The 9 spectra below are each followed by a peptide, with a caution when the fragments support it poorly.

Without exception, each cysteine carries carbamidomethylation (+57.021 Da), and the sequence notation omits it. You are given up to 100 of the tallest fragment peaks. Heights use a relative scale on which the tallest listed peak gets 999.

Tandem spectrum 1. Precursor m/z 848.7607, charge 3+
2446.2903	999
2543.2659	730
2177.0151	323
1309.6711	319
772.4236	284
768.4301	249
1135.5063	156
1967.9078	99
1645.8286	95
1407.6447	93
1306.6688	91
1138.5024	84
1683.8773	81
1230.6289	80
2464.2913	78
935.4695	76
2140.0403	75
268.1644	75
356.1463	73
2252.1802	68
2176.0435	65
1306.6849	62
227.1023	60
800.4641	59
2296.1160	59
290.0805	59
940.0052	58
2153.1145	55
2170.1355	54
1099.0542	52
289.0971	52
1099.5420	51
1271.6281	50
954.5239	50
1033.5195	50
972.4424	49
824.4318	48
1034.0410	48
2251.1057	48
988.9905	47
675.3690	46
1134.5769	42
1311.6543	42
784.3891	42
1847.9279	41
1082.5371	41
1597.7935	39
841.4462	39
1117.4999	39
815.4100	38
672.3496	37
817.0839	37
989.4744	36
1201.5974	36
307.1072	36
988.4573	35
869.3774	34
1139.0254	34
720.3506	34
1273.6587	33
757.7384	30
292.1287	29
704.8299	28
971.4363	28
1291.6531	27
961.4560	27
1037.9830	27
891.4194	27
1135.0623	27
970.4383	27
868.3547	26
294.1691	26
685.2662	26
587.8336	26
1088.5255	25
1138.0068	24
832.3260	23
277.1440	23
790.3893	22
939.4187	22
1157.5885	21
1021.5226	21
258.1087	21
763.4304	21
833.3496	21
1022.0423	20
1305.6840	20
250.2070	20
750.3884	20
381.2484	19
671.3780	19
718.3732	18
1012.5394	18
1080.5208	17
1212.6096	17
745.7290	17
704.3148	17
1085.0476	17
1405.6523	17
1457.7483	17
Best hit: MR[Label:13C(6)]PAVLGS[Phospho]PDR[Label:13C(6)]APPEDEGPVMVK[Label:2H(4)]
Confidence: high
Mods: a heavy SILAC label on R2, phosphorylation on S8, a heavy SILAC label on R11 and a SILAC label on K23 | Explained intensity: 14% | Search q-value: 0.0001
Labelled peaks:
250.2070  y2
381.2484  y3
763.4304  y7
1201.5974  y11
2251.1057  y21
294.1691  b2
672.3496  b12 2+
891.4194  b16 2+
1967.9078  b18
1082.5371  b20 2+
989.4744  y9-H2O
815.4100  y15-NH3 2+
2153.1145  y21-H3PO4
277.1440  b2-NH3
800.4641  b8-H3PO4
1012.5394  b10-H3PO4
587.8336  b11-H3PO4 2+
1683.8773  b16-H3PO4
935.4695  b18-H3PO4 2+
1033.5195  b20-H3PO4 2+
1099.0542  b21-H3PO4 2+
1139.0254  b21-H2O 2+
2296.1160  b22-H3PO4

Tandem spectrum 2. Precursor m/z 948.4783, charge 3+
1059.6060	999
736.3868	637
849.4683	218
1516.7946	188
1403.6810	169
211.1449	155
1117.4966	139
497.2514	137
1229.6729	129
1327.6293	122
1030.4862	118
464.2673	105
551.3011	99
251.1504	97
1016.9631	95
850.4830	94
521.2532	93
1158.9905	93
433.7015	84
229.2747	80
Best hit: LHYT[Phospho]PPLQSPIIDNDPLLGQSPWR[Label:13C(6)]
Confidence: moderate
Could also be: LHYTPPLQS[Phospho]PIIDNDPLLGQSPWR[Label:13C(6)] (very low)
The site of the modification is ambiguous.
Labelled peaks (top candidate):
464.2673  y3
551.3011  y4
736.3868  y6
849.4683  y7
1059.6060  y9
1403.6810  y12
1516.7946  y13
251.1504  b2
1030.4862  b8
1117.4966  b9
1327.6293  b11
497.2514  b4-H3PO4
1229.6729  b11-H3PO4
211.1449  internal PL

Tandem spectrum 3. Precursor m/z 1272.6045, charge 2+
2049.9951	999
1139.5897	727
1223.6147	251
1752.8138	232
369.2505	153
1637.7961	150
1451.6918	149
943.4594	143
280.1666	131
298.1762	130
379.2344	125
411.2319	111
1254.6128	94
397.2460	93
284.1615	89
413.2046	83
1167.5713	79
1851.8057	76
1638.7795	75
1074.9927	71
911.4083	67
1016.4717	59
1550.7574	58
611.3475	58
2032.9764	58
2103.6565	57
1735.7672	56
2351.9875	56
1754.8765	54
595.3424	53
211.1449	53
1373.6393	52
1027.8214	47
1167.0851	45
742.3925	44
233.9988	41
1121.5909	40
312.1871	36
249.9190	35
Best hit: LPSVPTVDSVS[Phospho]QDPVSNMSITER[Label:13C(6)]
Confidence: very high
Mods: phosphorylation on S11 and a heavy SILAC label on R23 | Explained intensity: 83%
Labelled peaks:
411.2319  y3
611.3475  y5
742.3925  y6
943.4594  y8
1139.5897  y10
1254.6128  y11
1735.7672  y15
211.1449  b2
298.1762  b3
397.2460  b4
595.3424  b6
1121.5909  y10-H2O
1451.6918  y13-H3PO4
1550.7574  y14-H3PO4
1637.7961  y15-H3PO4
1752.8138  y16-H3PO4
2049.9951  y19-H3PO4
1167.0851  y22-H3PO4 2+
280.1666  b3-H2O
379.2344  b4-H2O
369.2505  a4
1223.6147  precursor-H3PO4 2+
284.1615  internal PSV
413.2046  internal PTVD

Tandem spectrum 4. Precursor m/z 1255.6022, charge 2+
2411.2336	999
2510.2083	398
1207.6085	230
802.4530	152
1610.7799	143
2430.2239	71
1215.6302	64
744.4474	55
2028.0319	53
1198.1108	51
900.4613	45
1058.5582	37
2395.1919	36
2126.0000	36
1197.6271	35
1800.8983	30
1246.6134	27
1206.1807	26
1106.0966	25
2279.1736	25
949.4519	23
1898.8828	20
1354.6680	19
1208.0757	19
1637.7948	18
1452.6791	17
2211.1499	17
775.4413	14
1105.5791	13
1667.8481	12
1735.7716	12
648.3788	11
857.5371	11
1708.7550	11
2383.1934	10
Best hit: GVLDLDR[Label:13C(6)]PGEPAGEES[Phospho]PGPLQER[Label:13C(6)]
Confidence: high
Mods: a heavy SILAC label on R7, phosphorylation on S16 and a heavy SILAC label on R23 | Explained intensity: 35% | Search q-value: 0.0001
Labelled peaks:
648.3788  y5
802.4530  y7
1735.7716  y16
949.4519  y17 2+
2126.0000  y19
775.4413  b7
1058.5582  b10
1708.7550  b16
1354.6680  y13-H3PO4
1637.7948  y16-H3PO4
900.4613  y17-H3PO4 2+
2028.0319  y19-H3PO4
1610.7799  b16-H3PO4
2510.2083  precursor

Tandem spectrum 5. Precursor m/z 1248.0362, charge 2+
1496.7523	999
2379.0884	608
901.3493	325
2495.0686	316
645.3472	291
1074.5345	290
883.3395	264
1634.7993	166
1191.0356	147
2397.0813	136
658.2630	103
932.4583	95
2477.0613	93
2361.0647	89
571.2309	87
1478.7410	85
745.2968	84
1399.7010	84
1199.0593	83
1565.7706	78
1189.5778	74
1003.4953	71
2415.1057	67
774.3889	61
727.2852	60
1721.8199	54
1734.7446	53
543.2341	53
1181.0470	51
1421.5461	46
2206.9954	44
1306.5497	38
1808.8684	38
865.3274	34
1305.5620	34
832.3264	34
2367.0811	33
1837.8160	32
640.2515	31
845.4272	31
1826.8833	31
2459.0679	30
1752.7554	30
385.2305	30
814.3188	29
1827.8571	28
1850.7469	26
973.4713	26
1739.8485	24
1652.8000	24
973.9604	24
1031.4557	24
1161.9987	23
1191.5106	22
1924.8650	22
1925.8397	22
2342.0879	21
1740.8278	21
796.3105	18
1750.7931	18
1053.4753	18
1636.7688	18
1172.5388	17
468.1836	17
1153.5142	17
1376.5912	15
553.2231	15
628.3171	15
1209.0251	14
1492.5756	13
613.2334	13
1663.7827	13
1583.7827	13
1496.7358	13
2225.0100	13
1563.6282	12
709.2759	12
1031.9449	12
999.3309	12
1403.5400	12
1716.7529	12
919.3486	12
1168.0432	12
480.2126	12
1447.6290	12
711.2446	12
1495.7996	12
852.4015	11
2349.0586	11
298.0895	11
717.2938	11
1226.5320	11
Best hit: TATCHSSSS[Phospho]PPIDAASAEPYGFR[Label:13C(6)]
Confidence: very high
Mods: phosphorylation on S9 and a heavy SILAC label on R23 | Explained intensity: 59%
Labelled peaks:
385.2305  y3
645.3472  y5
774.3889  y6
845.4272  y7
932.4583  y8
1003.4953  y9
1074.5345  y10
1399.7010  y13
1496.7523  y14
1750.7931  y16
1837.8160  y17
1924.8650  y18
1031.4557  y19 2+
1161.9987  y21 2+
571.2309  b5
658.2630  b6
745.2968  b7
832.3264  b8
999.3309  b9
1421.5461  b13
1492.5756  b14
1563.6282  b15
1850.7469  b18
628.3171  y5-NH3
1172.5388  y11-NH3
1478.7410  y14-H2O
1565.7706  y15-H3PO4
1652.8000  y16-H3PO4
1739.8485  y17-H3PO4
1826.8833  y18-H3PO4
2225.0100  y21-H3PO4
553.2231  b5-H2O
640.2515  b6-H2O
727.2852  b7-H2O
814.3188  b8-H2O
901.3493  b9-H3PO4
1403.5400  b13-H2O
1752.7554  b18-H3PO4
543.2341  a5
1199.0593  precursor-H3PO4 2+
2495.0686  precursor

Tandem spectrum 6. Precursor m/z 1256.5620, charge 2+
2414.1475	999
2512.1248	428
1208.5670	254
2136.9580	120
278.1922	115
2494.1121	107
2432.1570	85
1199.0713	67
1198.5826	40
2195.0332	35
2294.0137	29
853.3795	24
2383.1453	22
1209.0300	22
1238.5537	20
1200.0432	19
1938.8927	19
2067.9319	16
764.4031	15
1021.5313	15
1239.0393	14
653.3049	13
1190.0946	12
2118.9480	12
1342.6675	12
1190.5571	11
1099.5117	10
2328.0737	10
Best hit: LR[Label:13C(6)]EVMESAVGNSSGSGQNEES[Phospho]PR[Label:13C(6)]
Confidence: high
Mods: a heavy SILAC label on R2, phosphorylation on S21 and a heavy SILAC label on R23 | Explained intensity: 29% | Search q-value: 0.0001
Labelled peaks:
278.1922  y2
764.4031  b6
1021.5313  b9
1938.8927  b19
2067.9319  b20
2136.9580  b21-H3PO4
2512.1248  precursor

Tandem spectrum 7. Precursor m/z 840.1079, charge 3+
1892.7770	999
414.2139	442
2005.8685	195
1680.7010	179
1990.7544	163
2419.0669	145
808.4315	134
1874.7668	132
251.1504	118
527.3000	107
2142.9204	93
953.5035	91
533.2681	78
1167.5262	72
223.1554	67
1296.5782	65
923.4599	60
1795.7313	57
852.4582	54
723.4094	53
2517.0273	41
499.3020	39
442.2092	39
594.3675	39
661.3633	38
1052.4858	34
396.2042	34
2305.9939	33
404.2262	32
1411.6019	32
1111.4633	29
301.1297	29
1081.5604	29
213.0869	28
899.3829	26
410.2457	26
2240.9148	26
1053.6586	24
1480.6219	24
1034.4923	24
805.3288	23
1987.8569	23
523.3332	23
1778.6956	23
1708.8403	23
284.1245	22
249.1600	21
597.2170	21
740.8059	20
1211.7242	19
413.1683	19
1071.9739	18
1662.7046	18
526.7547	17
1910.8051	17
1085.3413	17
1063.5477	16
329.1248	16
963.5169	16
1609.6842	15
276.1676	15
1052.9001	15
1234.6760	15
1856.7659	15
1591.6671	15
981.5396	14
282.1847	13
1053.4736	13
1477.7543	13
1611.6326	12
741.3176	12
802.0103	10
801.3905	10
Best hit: IACR[Label:13C(6)]S[Phospho]PQPDPVGTPTIFK[Label:2H(4)]PQSK[Label:2H(4)]
Confidence: very low
Labelled peaks:
1053.6586  y9
1211.7242  y11
899.3829  b7
1111.4633  b9
329.1248  b5-NH3 2+

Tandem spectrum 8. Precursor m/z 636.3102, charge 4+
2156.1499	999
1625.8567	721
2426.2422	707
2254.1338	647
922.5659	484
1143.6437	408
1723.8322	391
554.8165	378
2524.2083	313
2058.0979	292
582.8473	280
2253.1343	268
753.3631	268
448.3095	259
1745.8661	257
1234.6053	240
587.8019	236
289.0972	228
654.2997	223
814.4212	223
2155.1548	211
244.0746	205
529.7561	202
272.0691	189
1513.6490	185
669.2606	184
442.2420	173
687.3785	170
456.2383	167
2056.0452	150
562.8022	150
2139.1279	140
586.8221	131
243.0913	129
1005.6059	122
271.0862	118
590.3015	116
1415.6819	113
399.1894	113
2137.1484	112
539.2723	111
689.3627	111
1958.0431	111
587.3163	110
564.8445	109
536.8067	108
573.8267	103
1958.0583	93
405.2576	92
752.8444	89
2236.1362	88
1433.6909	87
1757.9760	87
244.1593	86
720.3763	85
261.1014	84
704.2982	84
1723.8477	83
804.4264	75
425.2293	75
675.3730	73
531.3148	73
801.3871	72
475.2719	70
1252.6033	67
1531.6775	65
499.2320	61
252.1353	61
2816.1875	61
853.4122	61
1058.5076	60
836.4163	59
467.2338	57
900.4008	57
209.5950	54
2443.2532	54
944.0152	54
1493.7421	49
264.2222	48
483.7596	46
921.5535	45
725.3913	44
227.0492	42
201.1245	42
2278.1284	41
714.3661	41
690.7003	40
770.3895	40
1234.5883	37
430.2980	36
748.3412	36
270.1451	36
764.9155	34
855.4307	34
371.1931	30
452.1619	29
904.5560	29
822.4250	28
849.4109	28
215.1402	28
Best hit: QCPTAEK[Label:2H(4)]PEQEHT[Phospho]PNK[Label:2H(4)]MPSLK[Label:2H(4)]
Confidence: very high
Mods: a SILAC label on K7, phosphorylation on T13, a SILAC label on K16 and a SILAC label on K21 | Explained intensity: 37% | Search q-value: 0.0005
Labelled peaks:
264.2222  y2
448.3095  y4
922.5659  y8
1723.8322  y14
2056.0452  y17
2254.1338  y19
289.0972  b2
430.2980  y4-H2O
904.5560  y8-H2O
1005.6059  y9-H3PO4
764.9155  y13-H3PO4 2+
1625.8567  y14-H3PO4
853.4122  y14-H2O 2+
1757.9760  y15-H3PO4
944.0152  y16-H3PO4 2+
1958.0583  y17-H3PO4
2156.1499  y19-H3PO4
2236.1362  y19-H2O
271.0862  b2-H2O
272.0691  b2-NH3
669.2606  b6-H2O
801.3871  b7-H2O
261.1014  a2
252.1353  internal PTA-H2O
270.1451  internal PTA
399.1894  internal PTAE

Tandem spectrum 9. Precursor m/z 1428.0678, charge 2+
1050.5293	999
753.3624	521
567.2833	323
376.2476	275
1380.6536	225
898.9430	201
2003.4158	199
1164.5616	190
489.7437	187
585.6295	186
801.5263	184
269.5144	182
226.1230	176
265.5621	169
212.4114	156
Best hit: TEDVM[Oxidation]FIS[Phospho]DNES[Phospho]FNPSLWEEQR[Label:13C(6)]
Confidence: very low
Could also be: T[Phospho]EDVM[Oxidation]FISDNES[Phospho]FNPSLWEEQR[Label:13C(6)] (very low)
The site of the modification is ambiguous.
Labelled peaks (top candidate):
567.2833  y4
753.3624  y5
1050.5293  y8
1164.5616  y9
1380.6536  y11-H3PO4

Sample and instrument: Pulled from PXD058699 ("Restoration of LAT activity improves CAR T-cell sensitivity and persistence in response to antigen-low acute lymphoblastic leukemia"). The sample was prepared from Homo sapiens. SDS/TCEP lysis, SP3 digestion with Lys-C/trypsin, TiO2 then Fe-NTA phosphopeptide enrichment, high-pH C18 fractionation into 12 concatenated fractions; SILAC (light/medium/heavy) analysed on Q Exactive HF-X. Enzymatic digestion was performed using trypsin. Mass spectrometer: Q Exactive HF-X. The software merged each recognised isotope cluster into one peak at charge 1.